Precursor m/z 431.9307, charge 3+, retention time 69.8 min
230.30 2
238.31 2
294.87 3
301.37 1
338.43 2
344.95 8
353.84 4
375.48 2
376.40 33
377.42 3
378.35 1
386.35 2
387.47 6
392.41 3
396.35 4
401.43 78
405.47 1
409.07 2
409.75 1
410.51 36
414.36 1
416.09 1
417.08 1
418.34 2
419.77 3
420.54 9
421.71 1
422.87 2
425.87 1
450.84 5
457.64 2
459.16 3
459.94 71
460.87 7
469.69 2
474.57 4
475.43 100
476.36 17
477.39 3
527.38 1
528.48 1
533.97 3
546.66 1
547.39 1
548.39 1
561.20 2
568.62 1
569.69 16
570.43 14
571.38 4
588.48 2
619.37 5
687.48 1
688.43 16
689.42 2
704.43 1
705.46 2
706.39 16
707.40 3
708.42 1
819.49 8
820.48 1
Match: (tmt)-GSSSASIVK(tmt)
Probability: 99%
Close rivals: nothing close
Formula: C50[13C]8H102N12[15N]2O18 | Calculated mass: 1292.7706 Da | Error: -0.2 ppm | Backbone bonds with an ion: 4 of 8 | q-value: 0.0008 | Residues the ladder does not order: G1-A5
Fragment matches: 238.31 y2++ | 294.87 y3++ | 344.95 b6-H2O++ | 353.84 b6++ | 376.40 y1 | 377.42 y1 iso1 | 401.43 b7-H2O++ | 410.51 b7++ | 450.84 b8-H2O++ | 459.94 b8++ | 475.43 y2 | 476.36 y2 iso1 | 570.43 y3-H2O | 571.38 y3-H2O iso1 | 588.48 y3 | 619.37 b5 | 688.43 b6-H2O | 689.42 b6-H2O iso1 | 706.39 b6 | 707.40 b6 iso1 | 819.49 b7 | 820.48 b7 iso1

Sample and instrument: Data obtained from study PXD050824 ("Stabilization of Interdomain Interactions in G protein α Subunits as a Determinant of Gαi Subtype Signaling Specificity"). The sample analysed here came from Homo sapiens. On-bead tryptic digestion of proximity-labeled proteins, TMT 11-plex labeling, high-pH reversed-phase fractionation into eight fractions; nanoLC C18 50 cm, Orbitrap Fusion with multinotch SPS-MS3 quantitation. The digest was prepared with trypsin. Fragmentation was carried out by CID, with Orbitrap Fusion as the instrument. The fragment scans are low resolution (about ±0.5 m/z).